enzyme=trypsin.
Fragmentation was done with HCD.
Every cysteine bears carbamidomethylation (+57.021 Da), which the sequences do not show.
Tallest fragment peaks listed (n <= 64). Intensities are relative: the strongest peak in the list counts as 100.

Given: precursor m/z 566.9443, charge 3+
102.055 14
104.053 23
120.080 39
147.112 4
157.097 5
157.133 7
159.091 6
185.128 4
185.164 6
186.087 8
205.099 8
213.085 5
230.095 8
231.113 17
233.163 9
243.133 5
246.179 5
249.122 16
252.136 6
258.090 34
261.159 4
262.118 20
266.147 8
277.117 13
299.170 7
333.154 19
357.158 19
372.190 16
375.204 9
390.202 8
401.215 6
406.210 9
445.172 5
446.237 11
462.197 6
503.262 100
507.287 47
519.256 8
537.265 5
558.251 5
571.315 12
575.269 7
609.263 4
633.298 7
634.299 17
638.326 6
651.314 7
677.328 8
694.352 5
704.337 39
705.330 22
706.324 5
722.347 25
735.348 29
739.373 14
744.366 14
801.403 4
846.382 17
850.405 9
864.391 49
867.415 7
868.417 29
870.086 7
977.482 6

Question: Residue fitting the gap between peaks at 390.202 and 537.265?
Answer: The spacing comes out at 147.063. That corresponds to phenylalanine (F), residue mass 147.068.

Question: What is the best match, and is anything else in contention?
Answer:
1) EFLFNAIETMPCVK	0.99

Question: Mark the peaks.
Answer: 503.26 [y4], 864.39 [y7], 120.08 [immonium F], 704.34 [b6-18], 258.09 [int. PC], 735.35 [y6], 722.35 [b6], 104.05 [immonium M], 705.33 [b6-17], 262.12 [int. FN], 333.15 [int. FNA], 357.16 [int. PCV], 846.38 [y7-18], 634.30 [y5], 249.12 [a2], 372.19 [b3-18], 102.06 [a1], 277.12 [b2], 446.24 [int. LFNA], 233.16 [int. FL-28], 406.21 [y3], 390.20 [b3], 230.10 [int. PC-28], 519.26 [b4-18], 186.09 [int. NA], 633.30 [b5-18], 651.31 [b5], 157.13 [int. AI-28], 299.17 [int. NAI], 252.14 [y4^2+], 977.48 [y8], 246.18 [y2], 537.27 [b4], 243.13 [int. IE], 694.35 [a6], 261.16 [int. FL], 147.11 [y1], 185.13 [int. AI]

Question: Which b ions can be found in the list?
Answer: b2, b3, b4, b5 and b6.

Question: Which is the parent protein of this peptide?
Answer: Ribonucleoside-diphosphate reductase subunit M2 (RRM2, P31350), residues 191 to 204.

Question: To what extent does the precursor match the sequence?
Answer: -2.7 ppm, based on a calculated m/z of 566.9458.